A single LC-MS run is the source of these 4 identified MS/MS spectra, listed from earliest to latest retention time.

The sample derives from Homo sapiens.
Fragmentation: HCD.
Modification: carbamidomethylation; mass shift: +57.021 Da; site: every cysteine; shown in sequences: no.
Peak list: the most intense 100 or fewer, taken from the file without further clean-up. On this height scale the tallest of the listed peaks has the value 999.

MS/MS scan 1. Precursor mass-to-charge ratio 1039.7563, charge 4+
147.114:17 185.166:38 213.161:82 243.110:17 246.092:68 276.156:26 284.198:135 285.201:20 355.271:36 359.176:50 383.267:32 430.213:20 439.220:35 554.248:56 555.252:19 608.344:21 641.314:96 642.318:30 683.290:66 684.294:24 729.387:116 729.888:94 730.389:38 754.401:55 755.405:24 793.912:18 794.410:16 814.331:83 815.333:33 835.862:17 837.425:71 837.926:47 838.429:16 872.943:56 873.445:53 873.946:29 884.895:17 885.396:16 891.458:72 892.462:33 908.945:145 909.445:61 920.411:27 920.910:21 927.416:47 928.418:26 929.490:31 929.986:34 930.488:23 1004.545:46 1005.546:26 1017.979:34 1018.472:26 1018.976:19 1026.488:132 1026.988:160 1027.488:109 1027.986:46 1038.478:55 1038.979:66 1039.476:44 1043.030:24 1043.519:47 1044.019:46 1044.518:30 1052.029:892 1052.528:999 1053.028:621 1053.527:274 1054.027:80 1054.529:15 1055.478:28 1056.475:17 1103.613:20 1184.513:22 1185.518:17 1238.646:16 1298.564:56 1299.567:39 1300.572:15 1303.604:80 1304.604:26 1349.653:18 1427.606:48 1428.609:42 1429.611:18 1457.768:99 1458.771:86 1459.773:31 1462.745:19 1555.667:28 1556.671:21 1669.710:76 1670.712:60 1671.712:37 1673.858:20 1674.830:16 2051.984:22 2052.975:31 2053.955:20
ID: YHAFSGAQKAETAANRICKVLAVNQENEQLMEDYEK
Reliability: 90%
Cleavages seen: 16 of 35
Protein match: Alpha-actinin-1 (ACTN1, P12814)
Species: Homo sapiens
Precursor neutral mass: 4154.996 Da
Residues the ladder does not order: Y1-K19, V20-L21
Matched peaks:
* 147.114 = y1
* 276.156 = y2
* 284.198 = int. VLA
* 285.201 = int. VLA isotope
* 383.267 = int. VLAV
* 439.220 = y3
* 554.248 = y4
* 555.252 = y4 isotope
* 683.290 = y5
* 684.294 = y5 isotope
* 814.331 = y6
* 815.333 = y6 isotope
* 884.895 = y14++
* 885.396 = y14++ isotope
* 920.411 = y15++
* 920.910 = y15++ isotope
* 927.416 = y7
* 928.418 = y7 isotope
* 1017.979 = y17-NH3++
* 1018.472 = y17-NH3++ isotope
* 1018.976 = y17-NH3++ 2nd isotope
* 1026.488 = y17++
* 1026.988 = y17++ isotope
* 1027.488 = y17++ 2nd isotope
* 1027.986 = y17++ 3rd isotope
* 1043.519 = b10-H2O
* 1044.518 = b10-H2O isotope
* 1055.478 = y8
* 1056.475 = y8 isotope
* 1184.513 = y9
* 1185.518 = y9 isotope
* 1298.564 = y10
* 1299.567 = y10 isotope
* 1300.572 = y10 2nd isotope
* 1427.606 = y11
* 1428.609 = y11 isotope
* 1429.611 = y11 2nd isotope
* 1555.667 = y12
* 1556.671 = y12 isotope
* 1669.710 = y13
* 1670.712 = y13 isotope
* 1671.712 = y13 2nd isotope
* 2051.984 = y17
* 2052.975 = y17 isotope

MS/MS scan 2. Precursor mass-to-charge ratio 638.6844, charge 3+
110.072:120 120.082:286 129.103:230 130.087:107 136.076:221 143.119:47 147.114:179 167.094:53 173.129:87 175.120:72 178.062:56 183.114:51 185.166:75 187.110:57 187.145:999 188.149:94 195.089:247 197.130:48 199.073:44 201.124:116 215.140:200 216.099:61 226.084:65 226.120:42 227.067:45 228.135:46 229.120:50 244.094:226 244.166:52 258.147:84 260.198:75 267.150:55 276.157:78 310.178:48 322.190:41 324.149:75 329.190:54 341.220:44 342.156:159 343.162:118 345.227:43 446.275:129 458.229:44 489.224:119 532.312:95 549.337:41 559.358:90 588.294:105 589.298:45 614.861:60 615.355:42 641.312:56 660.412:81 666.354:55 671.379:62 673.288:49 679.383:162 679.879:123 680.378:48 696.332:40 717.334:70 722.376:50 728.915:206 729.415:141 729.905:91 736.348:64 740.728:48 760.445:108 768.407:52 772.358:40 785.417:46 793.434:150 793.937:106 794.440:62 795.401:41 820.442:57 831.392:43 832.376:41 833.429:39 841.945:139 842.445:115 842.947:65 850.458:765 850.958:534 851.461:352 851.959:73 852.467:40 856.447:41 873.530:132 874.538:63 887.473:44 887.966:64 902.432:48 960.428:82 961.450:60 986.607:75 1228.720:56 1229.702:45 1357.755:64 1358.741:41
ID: TINEVENQILTRDAKGI
Reliability: 99%
Cleavages seen: 8 of 16
Precursor neutral mass: 1913.031 Da
Residues the ladder does not order: T1-I2, N7-Q8, T11-I17
Matched peaks:
* 187.145 = a2
* 188.149 = a2 isotope
* 197.130 = b2-H2O
* 215.140 = b2
* 329.190 = b3
* 343.162 = int. NEV
* 458.229 = b4
* 614.861 = y11++
* 679.383 = y12++
* 679.879 = y12++ isotope
* 680.378 = y12++ 2nd isotope
* 728.915 = y13++
* 729.415 = y13++ isotope
* 760.445 = y7
* 793.434 = y14++
* 793.937 = y14++ isotope
* 794.440 = y14++ 2nd isotope
* 841.945 = y15-NH3++
* 842.445 = y15-NH3++ isotope
* 842.947 = y15-NH3++ 2nd isotope
* 850.458 = y15++
* 850.958 = y15++ isotope
* 851.461 = y15++ 2nd isotope
* 851.959 = y15++ 3rd isotope
* 873.530 = y8
* 874.538 = y8 isotope
* 986.607 = y9
* 1228.720 = y11
* 1357.755 = y12

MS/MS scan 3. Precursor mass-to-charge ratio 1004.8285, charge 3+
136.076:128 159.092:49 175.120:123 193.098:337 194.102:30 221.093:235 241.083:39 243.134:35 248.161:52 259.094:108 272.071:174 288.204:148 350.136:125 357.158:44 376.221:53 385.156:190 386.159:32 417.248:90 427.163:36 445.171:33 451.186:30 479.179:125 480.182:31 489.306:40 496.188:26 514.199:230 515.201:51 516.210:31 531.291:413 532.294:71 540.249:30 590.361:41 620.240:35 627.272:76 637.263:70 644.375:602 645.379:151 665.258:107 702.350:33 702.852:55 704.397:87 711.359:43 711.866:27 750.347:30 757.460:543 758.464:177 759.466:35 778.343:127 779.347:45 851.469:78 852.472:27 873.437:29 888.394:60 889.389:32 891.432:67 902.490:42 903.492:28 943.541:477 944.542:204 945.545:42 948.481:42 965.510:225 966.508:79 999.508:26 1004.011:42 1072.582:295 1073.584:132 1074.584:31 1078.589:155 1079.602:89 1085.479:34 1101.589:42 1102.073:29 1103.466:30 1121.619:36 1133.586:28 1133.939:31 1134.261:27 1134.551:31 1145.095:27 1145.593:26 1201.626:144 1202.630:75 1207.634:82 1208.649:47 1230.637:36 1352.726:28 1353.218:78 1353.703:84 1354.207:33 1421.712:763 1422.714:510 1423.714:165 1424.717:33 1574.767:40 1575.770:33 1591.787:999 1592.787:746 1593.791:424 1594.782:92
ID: [Carbamyl]-INNGWQHLEQAEKGYEEWLLNEIR
Reliability: 90%
Cleavages seen: 10 of 23
Protein match: Alpha-actinin-4 (ACTN4, O43707)
Species: Homo sapiens
Precursor neutral mass: 3011.464 Da
Residues the ladder does not order: I1-K13, G14-Y15
Matched peaks:
* 136.076 = Y immonium
* 159.092 = W immonium
* 175.120 = y1
* 193.098 = int. GY-CO
* 194.102 = int. GY-CO isotope
* 221.093 = int. GY
* 241.083 = int. EE-H2O
* 243.134 = int. LE
* 259.094 = int. EE
* 288.204 = y2
* 350.136 = int. GYE
* 417.248 = y3
* 427.163 = int. EEW-H2O
* 445.171 = int. EEW
* 479.179 = int. GYEE
* 480.182 = int. GYEE isotope
* 531.291 = y4
* 532.294 = y4 isotope
* 644.375 = y5
* 645.379 = y5 isotope
* 702.350 = y11-H2O++
* 702.852 = y11-NH3++
* 711.359 = y11++
* 711.866 = y11++ isotope
* 757.460 = y6
* 758.464 = y6 isotope
* 759.466 = y6 2nd isotope
* 943.541 = y7
* 944.542 = y7 isotope
* 945.545 = y7 2nd isotope
* 1072.582 = y8
* 1073.584 = y8 isotope
* 1074.584 = y8 2nd isotope
* 1201.626 = y9
* 1202.630 = y9 isotope
* 1421.712 = y11
* 1422.714 = y11 isotope
* 1423.714 = y11 2nd isotope
* 1424.717 = y11 3rd isotope

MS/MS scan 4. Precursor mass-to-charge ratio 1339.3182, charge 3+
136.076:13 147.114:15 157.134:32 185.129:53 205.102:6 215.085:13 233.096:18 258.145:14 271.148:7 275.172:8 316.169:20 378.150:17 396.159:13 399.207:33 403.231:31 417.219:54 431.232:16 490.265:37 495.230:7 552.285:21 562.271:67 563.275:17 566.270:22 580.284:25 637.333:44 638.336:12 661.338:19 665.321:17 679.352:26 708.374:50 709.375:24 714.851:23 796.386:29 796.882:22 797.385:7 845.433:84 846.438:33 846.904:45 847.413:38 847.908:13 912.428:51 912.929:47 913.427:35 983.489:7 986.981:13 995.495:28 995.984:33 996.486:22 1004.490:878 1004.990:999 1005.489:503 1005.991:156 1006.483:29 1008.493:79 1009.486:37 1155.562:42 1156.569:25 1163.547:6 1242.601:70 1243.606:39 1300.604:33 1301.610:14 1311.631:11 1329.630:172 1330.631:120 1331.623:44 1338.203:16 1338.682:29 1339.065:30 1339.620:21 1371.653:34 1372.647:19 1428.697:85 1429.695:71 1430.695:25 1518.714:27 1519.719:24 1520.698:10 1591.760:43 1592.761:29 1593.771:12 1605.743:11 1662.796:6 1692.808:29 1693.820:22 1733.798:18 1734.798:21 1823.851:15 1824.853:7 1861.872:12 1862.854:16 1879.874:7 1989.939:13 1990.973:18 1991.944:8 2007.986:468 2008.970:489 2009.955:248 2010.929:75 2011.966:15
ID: [Acetyl]-PKMLDAEDIVGTARPDEKAIMTYVSSFYHAFSGAQK
Reliability: 90%
Cleavages seen: 17 of 35
Protein match: Alpha-actinin-1 (ACTN1, P12814)
Species: Homo sapiens
Precursor neutral mass: 4014.933 Da
Residues the ladder does not order: P1-M3, L4-K18, A19-I20, G33-A34
Matched peaks:
* 136.076 = Y immonium
* 147.114 = y1
* 157.134 = int. AI-CO
* 185.129 = int. AI
* 205.102 = int. MT-CO
* 215.085 = int. MT-H2O
* 233.096 = int. MT
* 258.145 = y2-NH3
* 275.172 = y2
* 316.169 = int. AIM
* 378.150 = int. MTY-H2O
* 396.159 = int. MTY
* 399.207 = b3
* 403.231 = y4
* 417.219 = int. AIMT
* 490.265 = y5
* 495.230 = int. MTYV
* 637.333 = y6
* 638.336 = y6 isotope
* 665.321 = y12++
* 708.374 = y7
* 709.375 = y7 isotope
* 714.851 = y13++
* 796.386 = y14++
* 796.882 = y14++ isotope
* 797.385 = y14++ 2nd isotope
* 845.433 = y8
* 846.438 = y8 isotope
* 846.904 = y15++
* 912.428 = y16++
* 912.929 = y16++ isotope
* 913.427 = y16++ 2nd isotope
* 1004.490 = y18++
* 1004.990 = y18++ isotope
* 1005.489 = y18++ 2nd isotope
* 1005.991 = y18++ 3rd isotope
* 1008.493 = y9
* 1155.562 = y10
* 1156.569 = y10 isotope
* 1242.601 = y11
* 1243.606 = y11 isotope
* 1329.630 = y12
* 1330.631 = y12 isotope
* 1428.697 = y13
* 1429.695 = y13 isotope
* 1430.695 = y13 2nd isotope
* 1591.760 = y14
* 1592.761 = y14 isotope
* 1593.771 = y14 2nd isotope
* 1692.808 = y15
* 1693.820 = y15 isotope
* 1823.851 = y16
* 1824.853 = y16 isotope
* 2007.986 = y18